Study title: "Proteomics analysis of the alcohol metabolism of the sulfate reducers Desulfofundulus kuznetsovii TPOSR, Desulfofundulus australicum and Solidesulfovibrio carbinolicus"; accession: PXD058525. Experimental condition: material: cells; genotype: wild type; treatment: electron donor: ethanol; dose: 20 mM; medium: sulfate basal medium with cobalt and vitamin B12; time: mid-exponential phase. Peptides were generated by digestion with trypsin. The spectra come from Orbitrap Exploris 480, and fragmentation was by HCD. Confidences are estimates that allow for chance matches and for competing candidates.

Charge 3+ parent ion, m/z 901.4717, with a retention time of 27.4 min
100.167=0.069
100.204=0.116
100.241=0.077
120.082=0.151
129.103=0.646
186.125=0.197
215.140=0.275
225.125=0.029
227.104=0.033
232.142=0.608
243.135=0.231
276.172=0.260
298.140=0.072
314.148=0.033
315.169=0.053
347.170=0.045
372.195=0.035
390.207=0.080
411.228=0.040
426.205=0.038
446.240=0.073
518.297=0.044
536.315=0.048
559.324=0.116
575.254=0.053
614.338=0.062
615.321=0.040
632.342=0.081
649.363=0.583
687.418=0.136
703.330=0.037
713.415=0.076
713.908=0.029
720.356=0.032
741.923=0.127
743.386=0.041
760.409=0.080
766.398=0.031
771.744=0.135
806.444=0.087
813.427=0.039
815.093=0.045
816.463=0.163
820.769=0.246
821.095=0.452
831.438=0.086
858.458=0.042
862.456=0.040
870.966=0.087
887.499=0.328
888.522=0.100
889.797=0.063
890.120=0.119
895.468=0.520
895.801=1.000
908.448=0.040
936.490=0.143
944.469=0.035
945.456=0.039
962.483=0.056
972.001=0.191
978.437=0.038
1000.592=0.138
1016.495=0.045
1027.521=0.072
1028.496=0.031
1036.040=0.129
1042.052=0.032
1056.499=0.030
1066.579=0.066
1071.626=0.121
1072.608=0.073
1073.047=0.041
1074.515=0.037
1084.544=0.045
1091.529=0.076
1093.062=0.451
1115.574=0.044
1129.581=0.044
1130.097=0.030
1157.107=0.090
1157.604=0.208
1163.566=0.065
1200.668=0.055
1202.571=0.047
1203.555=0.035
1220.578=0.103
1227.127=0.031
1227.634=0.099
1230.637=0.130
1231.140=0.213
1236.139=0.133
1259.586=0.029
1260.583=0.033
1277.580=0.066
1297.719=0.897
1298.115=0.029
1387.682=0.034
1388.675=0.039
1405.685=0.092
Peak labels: {"232.142": "y(2) +GR", "347.170": "y(3) +D", "446.240": "y(4) +V", "559.324": "y(5) +I", "687.418": "y(6) +K", "816.463": "y(7) +E", "887.499": "y(8) +A", "1000.592": "y(9) +I", "1071.626": "y(10) +A", "536.315": "y(10) 2+", "1200.668": "y(11) +E", "1297.719": "y(12) +P", "649.363": "y(12) 2+", "713.415": "y(13) 2+ +K", "741.923": "y(14) 2+ +G", "806.444": "y(15) 2+ +E", "870.966": "y(16) 2+ +E", "936.490": "y(17) 2+ +M", "972.001": "y(18) 2+ +A", "1036.040": "y(19) 2+ +Q", "1093.062": "y(20) 2+ +N", "1157.107": "y(21) 2+ +K", "771.744": "y(21) 3+", "1230.637": "y(22) 2+ +F", "858.458": "y(23) 3+ +I", "243.135": "b(2) +EI", "390.207": "b(3) +F", "518.297": "b(4) +K", "632.342": "b(5) +N", "760.409": "b(6) +Q", "831.438": "b(7) +A", "962.483": "b(8) +M", "1091.529": "b(9) +E", "1220.578": "b(10) +E", "1277.580": "b(11) +G", "1405.685": "b(12) +K", "908.448": "b(16) 2+", "1236.139": "b(22) 2+", "862.456": "y(16)-NH3 2+", "1027.521": "y(19)-NH3 2+", "1084.544": "y(20)-NH3 2+", "225.125": "b(2)-H2O", "372.195": "b(3)-H2O", "614.338": "b(5)-H2O", "615.321": "b(5)-NH3", "743.386": "b(6)-NH3", "813.427": "b(7)-H2O", "944.469": "b(8)-H2O", "945.456": "b(8)-NH3", "1074.515": "b(9)-NH3", "1202.571": "b(10)-H2O", "1203.555": "b(10)-NH3", "1259.586": "b(11)-H2O", "1260.583": "b(11)-NH3", "1387.682": "b(12)-H2O", "1388.675": "b(12)-NH3", "1227.127": "b(22)-H2O 2+", "1227.634": "b(22)-NH3 2+", "215.140": "a(2)", "895.468": "precursor-H2O 3+", "895.801": "precursor-NH3 3+", "186.125": "internal GK", "227.104": "internal PE", "276.172": "internal FK", "298.140": "internal PEA", "314.148": "internal NQA", "315.169": "internal EGK", "411.228": "internal PEAI", "120.082": "Imm-F", "1157.604": "y(21) 2+ isotope", "1231.140": "y(22) 2+ isotope"}
Top hit: EIFKNQAMEEGKPEAIAEKIVDGR
Match confidence: 99%
Monoisotopic mass: 2701.3745 Da
Precursor error: +6.9 ppm
Cleavages seen: 22 of 23
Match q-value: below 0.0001
From protein: Elongation factor Ts (tsf, A0A4V0YQI2)
Residues the ladder does not order: G23-R24